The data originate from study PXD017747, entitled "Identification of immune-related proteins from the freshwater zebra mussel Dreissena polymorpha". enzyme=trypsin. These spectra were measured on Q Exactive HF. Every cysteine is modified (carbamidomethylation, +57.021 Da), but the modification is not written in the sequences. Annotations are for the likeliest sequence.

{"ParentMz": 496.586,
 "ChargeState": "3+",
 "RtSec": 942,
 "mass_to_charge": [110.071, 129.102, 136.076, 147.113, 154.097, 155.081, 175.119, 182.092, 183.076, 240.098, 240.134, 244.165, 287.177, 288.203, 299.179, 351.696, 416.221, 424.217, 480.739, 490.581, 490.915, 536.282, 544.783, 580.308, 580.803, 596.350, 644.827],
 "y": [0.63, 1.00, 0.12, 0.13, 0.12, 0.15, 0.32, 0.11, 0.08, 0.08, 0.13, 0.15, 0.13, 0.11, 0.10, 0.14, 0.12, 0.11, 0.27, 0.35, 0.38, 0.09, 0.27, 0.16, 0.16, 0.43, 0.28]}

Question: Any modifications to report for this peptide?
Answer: Nope.

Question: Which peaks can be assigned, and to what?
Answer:
y1+ +R: 175.119
y2+ +L: 288.203
y4++ +ER: 287.177
y5++ +E: 351.696
y6++ +E: 416.221
y7++ +E: 480.739
y8++ +K: 544.783
y9++ +A: 580.308
y10++ +E: 644.827
y8-NH3++: 536.282
b2-H2O+: 182.092
b2-NH3+: 183.076
prec-H2O+++: 490.581
prec-NH3+++: 490.915

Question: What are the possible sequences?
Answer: QAEAKEEEERLR
Match confidence: firm

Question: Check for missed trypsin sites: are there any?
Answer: Cleavage did not occur after K5 and R10; the total is 2.

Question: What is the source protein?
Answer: Protein deacetylase HDAC6 (DPMN_004437, A0A9D4MQC0), residues 31 to 42.